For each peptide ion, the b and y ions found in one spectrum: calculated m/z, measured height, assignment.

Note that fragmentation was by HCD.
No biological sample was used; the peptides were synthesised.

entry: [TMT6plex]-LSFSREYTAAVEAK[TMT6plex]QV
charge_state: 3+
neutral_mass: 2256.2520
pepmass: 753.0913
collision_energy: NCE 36
# m/z (Th) | Rel. Int. | ion
118.086 | 4 | y1
246.145 | 10 | y2
343.254 | 48 | b1
402.245 | 10 | y5++
410.748 | 35 | b5++
430.286 | 19 | b2
475.269 | 21 | b6++
556.801 | 12 | b7++
577.355 | 19 | b3
603.403 | 52 | y3
607.324 | 29 | b8++
642.843 | 40 | b9++
674.440 | 79 | y4
678.361 | 81 | b10++
719.393 | 4 | y11++
727.896 | 48 | b11++
792.417 | 71 | b12++
797.444 | 6 | y12++
803.482 | 100 | y5
820.488 | 4 | b5
827.936 | 21 | b13++
840.960 | 6 | y13++
902.551 | 31 | y6
914.494 | 10 | y14++
949.530 | 6 | b6
958.010 | 29 | y15++
973.588 | 27 | y7
1006.565 | 6 | b14++
1044.625 | 23 | y8
1112.594 | 2 | b7
1145.673 | 10 | y9
1284.679 | 6 | b9
1308.736 | 8 | y10
1355.716 | 10 | b10
1437.779 | 8 | y11
1454.784 | 6 | b11
1583.827 | 8 | b12
$$$$

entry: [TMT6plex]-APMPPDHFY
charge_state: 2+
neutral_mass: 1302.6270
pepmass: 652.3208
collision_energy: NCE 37
# m/z (Th) | Rel. Int. | ion
182.081 | 3 | y1
301.207 | 30 | b1
329.150 | 4 | y2
398.260 | 10 | b2
466.208 | 5 | y3
488.250 | 20 | b7++
529.301 | 100 | b3
561.784 | 2 | b8++
626.353 | 3 | b4
678.288 | 3 | y5
775.341 | 18 | y6
838.433 | 94 | b6
975.492 | 3 | b7
1003.434 | 1 | y8
$$$$

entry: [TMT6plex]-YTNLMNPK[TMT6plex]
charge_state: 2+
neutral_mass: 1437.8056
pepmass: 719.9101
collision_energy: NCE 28
# m/z (Th) | Rel. Int. | ion
376.276 | 11 | y1
393.234 | 33 | b1
473.328 | 100 | y2
494.281 | 15 | b2
587.371 | 30 | y3
608.324 | 17 | b3
718.412 | 28 | y4
721.408 | 30 | b4
831.496 | 8 | y5
852.449 | 27 | b5
945.539 | 10 | y6
966.492 | 44 | b6
1046.587 | 21 | y7
$$$$

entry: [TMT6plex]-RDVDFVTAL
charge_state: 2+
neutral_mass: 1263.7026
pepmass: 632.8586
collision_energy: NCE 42
# m/z (Th) | Rel. Int. | ion
132.102 | 8 | y1
203.139 | 7 | y2
358.200 | 100 | b4++
386.271 | 3 | b1
431.735 | 22 | b5++
481.269 | 11 | b6++
501.298 | 3 | b2
531.793 | 5 | b7++
567.311 | 1 | b8++
600.367 | 1 | b3
715.394 | 29 | b4
862.462 | 13 | b5
961.530 | 3 | b6
$$$$

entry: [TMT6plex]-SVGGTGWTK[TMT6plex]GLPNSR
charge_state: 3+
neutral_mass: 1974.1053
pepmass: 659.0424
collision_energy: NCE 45
# m/z (Th) | Rel. Int. | ion
175.119 | 100 | y1
262.151 | 15 | y2
317.202 | 92 | b1
376.194 | 4 | y3
416.271 | 28 | b2
473.247 | 55 | y4
500.809 | 4 | y7++
530.314 | 23 | b4
551.333 | 5 | y8++
586.331 | 12 | y5
631.361 | 34 | b5
643.352 | 40 | y6
644.372 | 18 | y9++
666.887 | 16 | b9++
672.883 | 6 | y10++
688.383 | 50 | b6
695.398 | 22 | b10++
751.940 | 7 | b11++
780.428 | 9 | y13++
829.962 | 5 | y14++
874.462 | 20 | b7
975.510 | 16 | b8
1000.610 | 8 | y7
1101.658 | 9 | y8
1287.737 | 5 | y9
1344.759 | 6 | y10
1502.828 | 5 | y12
1559.849 | 7 | y13
$$$$

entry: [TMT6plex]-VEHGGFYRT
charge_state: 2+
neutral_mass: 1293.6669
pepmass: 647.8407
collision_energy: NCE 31
# m/z (Th) | Rel. Int. | ion
276.167 | 5 | y2
326.684 | 5 | b4++
329.239 | 45 | b1
355.195 | 28 | b5++
419.204 | 3 | y7++
428.729 | 38 | b6++
439.230 | 5 | y3
458.281 | 80 | b2
510.261 | 20 | b7++
588.312 | 100 | b8++
595.340 | 35 | b3
643.320 | 10 | y5
652.362 | 16 | b4
700.341 | 45 | y6
709.383 | 24 | b5
837.400 | 99 | y7
856.451 | 36 | b6
966.443 | 98 | y8
1019.515 | 21 | b7
$$$$